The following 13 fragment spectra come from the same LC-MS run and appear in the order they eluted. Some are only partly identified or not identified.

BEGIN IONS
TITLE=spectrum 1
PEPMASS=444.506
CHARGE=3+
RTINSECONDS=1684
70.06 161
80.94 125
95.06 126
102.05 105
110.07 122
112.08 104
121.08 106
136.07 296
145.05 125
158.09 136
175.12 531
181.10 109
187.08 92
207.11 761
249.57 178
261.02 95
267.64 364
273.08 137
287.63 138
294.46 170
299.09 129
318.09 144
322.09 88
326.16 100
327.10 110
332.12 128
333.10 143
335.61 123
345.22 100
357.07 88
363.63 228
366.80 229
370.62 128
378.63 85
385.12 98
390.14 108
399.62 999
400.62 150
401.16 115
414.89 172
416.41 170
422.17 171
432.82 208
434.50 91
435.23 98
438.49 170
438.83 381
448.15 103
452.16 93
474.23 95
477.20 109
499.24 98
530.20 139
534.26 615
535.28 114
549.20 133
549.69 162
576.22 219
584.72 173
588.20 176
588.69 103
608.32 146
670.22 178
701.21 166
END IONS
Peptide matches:
1) YAHGESDPFDR plus a calcium ion in place of two protons (+37.947 Da), site not determined | 0.90
Explained peaks: y1 at 175.12; y4 at 534.26; y4(2+) at 267.64; y7(2+) at 452.16; y9(2+) at 549.20; y10(2+) at 584.72; b7(2+) at 399.62; y1-NH3 at 158.09; y5-NH3 at 670.22; y5-NH3(2+) at 335.61; a2 at 207.11; P immonium at 70.06; E immonium at 102.05; H immonium at 110.07; Y immonium at 136.07

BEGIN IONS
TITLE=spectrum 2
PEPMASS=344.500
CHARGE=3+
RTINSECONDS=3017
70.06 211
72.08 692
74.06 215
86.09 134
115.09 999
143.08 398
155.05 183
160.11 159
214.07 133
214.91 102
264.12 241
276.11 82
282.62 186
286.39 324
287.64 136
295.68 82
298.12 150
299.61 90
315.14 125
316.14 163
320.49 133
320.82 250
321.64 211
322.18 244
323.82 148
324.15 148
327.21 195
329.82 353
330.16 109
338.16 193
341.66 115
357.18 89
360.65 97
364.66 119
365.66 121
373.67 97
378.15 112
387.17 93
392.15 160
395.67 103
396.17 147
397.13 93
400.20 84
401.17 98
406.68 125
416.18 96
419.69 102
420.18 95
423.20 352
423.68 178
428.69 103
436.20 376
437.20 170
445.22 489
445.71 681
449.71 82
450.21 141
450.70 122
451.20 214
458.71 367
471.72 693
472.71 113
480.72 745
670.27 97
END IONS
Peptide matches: unidentified

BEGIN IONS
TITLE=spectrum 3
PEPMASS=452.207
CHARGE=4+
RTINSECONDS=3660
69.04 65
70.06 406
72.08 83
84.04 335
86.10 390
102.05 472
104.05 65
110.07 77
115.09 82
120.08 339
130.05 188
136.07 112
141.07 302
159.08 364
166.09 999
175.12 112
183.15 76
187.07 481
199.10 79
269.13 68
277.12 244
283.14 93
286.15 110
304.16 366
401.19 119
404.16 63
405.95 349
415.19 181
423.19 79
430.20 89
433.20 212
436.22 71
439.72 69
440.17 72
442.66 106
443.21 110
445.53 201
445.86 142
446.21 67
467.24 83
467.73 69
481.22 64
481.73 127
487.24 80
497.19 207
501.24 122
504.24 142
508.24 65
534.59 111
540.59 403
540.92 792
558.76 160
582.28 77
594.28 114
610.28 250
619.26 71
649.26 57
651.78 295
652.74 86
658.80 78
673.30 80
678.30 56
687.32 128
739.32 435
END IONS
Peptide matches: unassigned

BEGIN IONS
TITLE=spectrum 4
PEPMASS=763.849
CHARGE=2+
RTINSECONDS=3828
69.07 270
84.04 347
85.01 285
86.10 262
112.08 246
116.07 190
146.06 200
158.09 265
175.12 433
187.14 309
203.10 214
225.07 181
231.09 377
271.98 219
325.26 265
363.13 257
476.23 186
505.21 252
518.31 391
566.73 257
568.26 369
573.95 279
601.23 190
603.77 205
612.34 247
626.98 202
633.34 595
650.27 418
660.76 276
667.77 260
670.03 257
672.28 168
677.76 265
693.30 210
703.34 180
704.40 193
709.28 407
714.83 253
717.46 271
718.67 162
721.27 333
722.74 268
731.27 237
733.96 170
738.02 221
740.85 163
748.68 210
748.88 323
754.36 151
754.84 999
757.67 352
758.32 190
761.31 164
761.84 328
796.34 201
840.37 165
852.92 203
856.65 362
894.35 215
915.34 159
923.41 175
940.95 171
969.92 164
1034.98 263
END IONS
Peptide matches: unassigned

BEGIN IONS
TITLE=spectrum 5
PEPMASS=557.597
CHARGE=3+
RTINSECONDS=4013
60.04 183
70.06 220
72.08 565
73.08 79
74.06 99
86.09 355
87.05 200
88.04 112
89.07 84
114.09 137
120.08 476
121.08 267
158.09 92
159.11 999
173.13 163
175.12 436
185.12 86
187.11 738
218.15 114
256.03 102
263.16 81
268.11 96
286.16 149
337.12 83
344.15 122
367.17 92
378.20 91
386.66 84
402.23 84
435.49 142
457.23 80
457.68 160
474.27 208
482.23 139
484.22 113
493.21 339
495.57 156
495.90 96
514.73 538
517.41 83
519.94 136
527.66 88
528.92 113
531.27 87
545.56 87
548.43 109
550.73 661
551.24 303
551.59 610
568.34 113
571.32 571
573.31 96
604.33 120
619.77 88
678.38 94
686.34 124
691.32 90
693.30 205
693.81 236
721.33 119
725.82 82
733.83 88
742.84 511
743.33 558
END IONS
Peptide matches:
1) SVVFTNLADDPAVER plus a calcium ion in place of two protons (+37.947 Da), site not determined | 0.90
Explained peaks: y1 at 175.12; y4 at 474.27; y5 at 571.32; y5(2+) at 286.16; y6 at 686.34; y11(2+) at 619.77; y12(2+) at 693.30; y13(2+) at 742.84; b2 at 187.11; y1-NH3 at 158.09; y13-H2O(2+) at 733.83; a2 at 159.11; p-H2O(3+) at 551.59; P immonium at 70.06; V immonium at 72.08; T immonium at 74.06; L/I immonium at 86.09; F immonium at 120.08

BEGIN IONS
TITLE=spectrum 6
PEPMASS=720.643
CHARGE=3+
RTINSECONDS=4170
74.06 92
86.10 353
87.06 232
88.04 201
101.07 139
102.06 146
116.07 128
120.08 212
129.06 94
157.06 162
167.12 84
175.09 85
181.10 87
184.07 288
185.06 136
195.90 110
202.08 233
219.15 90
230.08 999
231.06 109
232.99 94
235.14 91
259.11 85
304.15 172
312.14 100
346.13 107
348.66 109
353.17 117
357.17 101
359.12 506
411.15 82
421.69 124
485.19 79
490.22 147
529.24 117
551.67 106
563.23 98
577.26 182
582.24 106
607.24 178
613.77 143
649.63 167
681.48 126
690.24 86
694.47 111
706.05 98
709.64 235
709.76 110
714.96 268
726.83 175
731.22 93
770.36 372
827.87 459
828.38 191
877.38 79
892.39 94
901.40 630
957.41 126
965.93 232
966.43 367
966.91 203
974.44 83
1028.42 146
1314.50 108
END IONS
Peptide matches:
1) NDEFDSLLEQAGNQSGEER with a sodium ion in place of a proton (+21.982 Da) (unlocalised) | 0.40
2) anything else | 0.60
Explained peaks: y4 at 490.22; y5 at 577.26; y6(2+) at 353.17; y13(2+) at 726.83; y14(2+) at 770.36; y15(2+) at 827.87; y16(2+) at 901.40; y17(2+) at 965.93; b2 at 230.08; b3 at 359.12; y10-H2O(2+) at 529.24; y16-H2O(2+) at 892.39; y17-NH3(2+) at 957.41; b6-H2O at 690.24; a1 at 87.06; a2 at 202.08; p-NH3(3+) at 714.96; L/I immonium at 86.10; D immonium at 88.04; Q immonium at 101.07; E immonium at 102.06; F immonium at 120.08; y17(2+) 13C at 966.43

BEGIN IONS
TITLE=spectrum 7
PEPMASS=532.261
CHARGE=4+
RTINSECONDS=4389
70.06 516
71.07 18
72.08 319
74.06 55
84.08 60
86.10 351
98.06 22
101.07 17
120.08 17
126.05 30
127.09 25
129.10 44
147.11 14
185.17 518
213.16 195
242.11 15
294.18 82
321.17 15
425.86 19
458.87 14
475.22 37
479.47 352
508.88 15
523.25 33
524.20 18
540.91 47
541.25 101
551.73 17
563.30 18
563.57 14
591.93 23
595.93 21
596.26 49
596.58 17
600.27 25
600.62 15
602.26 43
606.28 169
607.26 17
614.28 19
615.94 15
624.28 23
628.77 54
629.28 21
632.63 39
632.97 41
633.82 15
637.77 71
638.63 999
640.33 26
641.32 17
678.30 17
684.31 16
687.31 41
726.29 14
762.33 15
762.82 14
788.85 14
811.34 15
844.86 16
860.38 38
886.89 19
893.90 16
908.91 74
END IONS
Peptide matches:
1) LVPPGSTTVATMSSPVPGDFK with a calcium ion in place of two protons (+37.947 Da) (unlocalised) | 0.40
2) anything else | 0.60
Explained peaks: y1 at 147.11; y1(2+) at 74.06; y2 at 294.18; y10(2+) at 551.73; y11(2+) at 602.26; y12(2+) at 637.77; y13(2+) at 687.31; y17(2+) at 860.38; y18(2+) at 908.91; b2 at 213.16; y1-H2O at 129.10; y12-H2O(2+) at 628.77; y13-H2O(2+) at 678.30; a2 at 185.17; internal PGS at 242.11; P immonium at 70.06; V immonium at 72.08; K-NH3 immonium at 84.08; L/I immonium at 86.10; F immonium at 120.08; P immonium 13C at 71.07

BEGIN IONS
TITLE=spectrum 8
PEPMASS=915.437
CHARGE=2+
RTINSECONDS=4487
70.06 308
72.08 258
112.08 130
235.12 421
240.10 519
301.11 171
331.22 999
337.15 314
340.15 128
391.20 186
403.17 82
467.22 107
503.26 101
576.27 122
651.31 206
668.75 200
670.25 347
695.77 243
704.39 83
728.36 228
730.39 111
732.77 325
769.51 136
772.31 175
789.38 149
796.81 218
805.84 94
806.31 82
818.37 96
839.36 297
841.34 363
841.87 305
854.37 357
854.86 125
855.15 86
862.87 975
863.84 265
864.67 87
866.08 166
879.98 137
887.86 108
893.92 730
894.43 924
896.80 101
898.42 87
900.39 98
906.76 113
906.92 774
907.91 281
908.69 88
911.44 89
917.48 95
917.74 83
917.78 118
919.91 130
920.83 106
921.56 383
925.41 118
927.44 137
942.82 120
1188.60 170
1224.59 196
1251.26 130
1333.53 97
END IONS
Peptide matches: unassigned

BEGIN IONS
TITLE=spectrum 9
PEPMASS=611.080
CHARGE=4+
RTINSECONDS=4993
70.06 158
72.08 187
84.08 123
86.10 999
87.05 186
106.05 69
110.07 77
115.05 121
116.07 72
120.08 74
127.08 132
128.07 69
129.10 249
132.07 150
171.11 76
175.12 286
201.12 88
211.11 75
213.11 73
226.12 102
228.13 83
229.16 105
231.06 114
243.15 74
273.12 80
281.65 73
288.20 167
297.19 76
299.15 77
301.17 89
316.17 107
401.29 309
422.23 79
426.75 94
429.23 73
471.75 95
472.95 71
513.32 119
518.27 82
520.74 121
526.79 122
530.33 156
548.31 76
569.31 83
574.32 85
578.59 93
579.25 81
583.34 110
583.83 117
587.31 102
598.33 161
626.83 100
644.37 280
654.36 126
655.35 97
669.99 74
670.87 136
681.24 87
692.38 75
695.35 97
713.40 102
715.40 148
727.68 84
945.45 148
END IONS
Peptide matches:
1) KNPVGTGPFK[Carbamyl]LSNLDDANEIIR | 0.35
2) anything else | 0.65
Explained peaks: y1 at 175.12; y2 at 288.20; y3 at 401.29; y4 at 530.33; y5 at 644.37; y6 at 715.40; y8 at 945.45; b2 at 243.15; b7 at 654.36; b13(2+) at 692.38; b2-NH3 at 226.12; b4-NH3 at 422.23; b10-NH3(2+) at 526.79; b12-NH3(2+) at 626.83; internal DD at 231.06; P immonium at 70.06; V immonium at 72.08; K-NH3 immonium at 84.08; L/I immonium at 86.10; N immonium at 87.05; F immonium at 120.08

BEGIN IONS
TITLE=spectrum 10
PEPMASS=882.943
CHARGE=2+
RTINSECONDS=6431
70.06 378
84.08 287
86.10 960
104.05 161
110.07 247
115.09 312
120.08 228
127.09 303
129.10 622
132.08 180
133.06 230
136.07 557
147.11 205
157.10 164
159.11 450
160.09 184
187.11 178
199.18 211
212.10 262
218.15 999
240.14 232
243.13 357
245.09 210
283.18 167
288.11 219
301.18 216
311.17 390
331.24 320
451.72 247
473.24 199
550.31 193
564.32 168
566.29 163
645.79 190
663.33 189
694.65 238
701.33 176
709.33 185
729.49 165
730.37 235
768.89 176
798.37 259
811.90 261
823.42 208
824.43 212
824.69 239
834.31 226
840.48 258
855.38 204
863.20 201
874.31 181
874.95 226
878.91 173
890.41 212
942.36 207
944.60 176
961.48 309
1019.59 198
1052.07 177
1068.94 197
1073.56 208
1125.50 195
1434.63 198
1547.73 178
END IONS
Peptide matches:
1) AASVDTFLHYAEEIAK | 0.50
2) anything else | 0.50
Explained peaks: y1 at 147.11; y2 at 218.15; y3 at 331.24; y7 at 823.42; y9 at 1073.56; y14(2+) at 811.90; b13 at 1434.63; b14 at 1547.73; y1-H2O at 129.10; b3-H2O at 212.10; b4-H2O at 311.17; a2 at 115.09; K-NH3 immonium at 84.08; L/I immonium at 86.10; H immonium at 110.07; F immonium at 120.08; Y immonium at 136.07

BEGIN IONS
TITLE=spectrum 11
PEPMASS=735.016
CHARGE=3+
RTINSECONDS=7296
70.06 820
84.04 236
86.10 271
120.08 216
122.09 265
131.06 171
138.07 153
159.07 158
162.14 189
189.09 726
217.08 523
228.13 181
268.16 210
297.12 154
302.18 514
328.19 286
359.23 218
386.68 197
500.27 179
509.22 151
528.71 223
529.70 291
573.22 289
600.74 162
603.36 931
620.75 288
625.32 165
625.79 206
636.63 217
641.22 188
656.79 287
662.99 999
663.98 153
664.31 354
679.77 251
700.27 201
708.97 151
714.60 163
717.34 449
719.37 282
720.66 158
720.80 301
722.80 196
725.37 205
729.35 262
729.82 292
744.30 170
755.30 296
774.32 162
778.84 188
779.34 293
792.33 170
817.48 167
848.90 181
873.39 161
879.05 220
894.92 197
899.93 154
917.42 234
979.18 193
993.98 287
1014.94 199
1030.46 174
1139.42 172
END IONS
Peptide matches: unassigned

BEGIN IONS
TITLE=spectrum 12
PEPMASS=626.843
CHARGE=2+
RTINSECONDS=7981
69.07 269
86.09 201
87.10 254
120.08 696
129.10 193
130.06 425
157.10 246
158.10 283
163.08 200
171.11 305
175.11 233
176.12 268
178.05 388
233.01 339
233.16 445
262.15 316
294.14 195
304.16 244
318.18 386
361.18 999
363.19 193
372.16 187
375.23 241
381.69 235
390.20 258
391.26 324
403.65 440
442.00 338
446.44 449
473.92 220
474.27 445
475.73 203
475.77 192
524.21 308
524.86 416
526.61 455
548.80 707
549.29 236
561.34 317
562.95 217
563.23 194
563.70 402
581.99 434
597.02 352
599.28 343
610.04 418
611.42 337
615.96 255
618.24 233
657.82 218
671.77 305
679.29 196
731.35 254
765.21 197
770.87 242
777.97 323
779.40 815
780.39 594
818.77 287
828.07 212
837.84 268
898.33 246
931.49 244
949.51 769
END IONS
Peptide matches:
1) [Carbamyl]-LFGIFQELSR | 0.90
PTMs: carbamylation on the N-terminus
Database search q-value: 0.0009
Explained peaks: y2 at 262.15; y3 at 375.23; y6 at 779.40; y6(2+) at 390.20; y8 at 949.51; y9(2+) at 548.80; b1 at 157.10; b2 at 304.16; b3 at 361.18; b4 at 474.27; y6-NH3(2+) at 381.69; y8-H2O at 931.49; a1 at 129.10; internal FGI at 318.18; L/I immonium at 86.09; F immonium at 120.08

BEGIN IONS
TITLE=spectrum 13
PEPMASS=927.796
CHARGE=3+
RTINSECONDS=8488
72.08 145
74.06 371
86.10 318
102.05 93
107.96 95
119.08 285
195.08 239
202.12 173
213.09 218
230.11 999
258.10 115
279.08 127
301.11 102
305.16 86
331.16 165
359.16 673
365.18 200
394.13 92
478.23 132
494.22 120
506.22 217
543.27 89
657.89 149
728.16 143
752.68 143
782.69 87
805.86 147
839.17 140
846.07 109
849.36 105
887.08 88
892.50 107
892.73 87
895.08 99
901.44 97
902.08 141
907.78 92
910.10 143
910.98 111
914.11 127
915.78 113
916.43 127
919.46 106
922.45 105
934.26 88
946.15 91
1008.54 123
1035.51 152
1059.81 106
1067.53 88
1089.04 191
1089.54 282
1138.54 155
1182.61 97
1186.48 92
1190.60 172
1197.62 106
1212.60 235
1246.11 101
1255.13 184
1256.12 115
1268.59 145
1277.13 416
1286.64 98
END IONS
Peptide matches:
1) TQEFVDELDDKLDEIVNK[Carbamyl]LESMK | 0.15
2) TQEFVDELDDK[Carbamyl]LDEIVNKLESMK | 0.15
3) anything else | 0.70
The site of the modification is ambiguous.
Explained peaks for the leading candidate: y1(2+) at 74.06; y3 at 365.18; y4 at 494.22; y18(2+) at 1089.04; y19(2+) at 1138.54; b2 at 230.11; b3 at 359.16; b4 at 506.22; b7 at 849.36; y15-H2O(2+) at 901.44; b2-NH3 at 213.09; a2 at 202.12; a3 at 331.16; a4 at 478.23; V immonium at 72.08; L/I immonium at 86.10; E immonium at 102.05; y18(2+) 13C at 1089.54

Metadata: The sample was sourced from Haloferax mediterranei ATCC 33500. The sample: strain: R-4 (ATCC 33500); material: membrane fraction (detergent micelles); genotype: wild type; treatment: anaerobic with 50 mM nitrate (denitrifying); time: 6 days anaerobic incubation; medium: 20% salt water with 0.5% yeast extract; extract: Triton X-100 solubilised membrane proteins; method: reversed-phase peptide LC, positive ESI QTOF, Auto MS/MS. Digest: trypsin. Fragmentation was carried out by CID.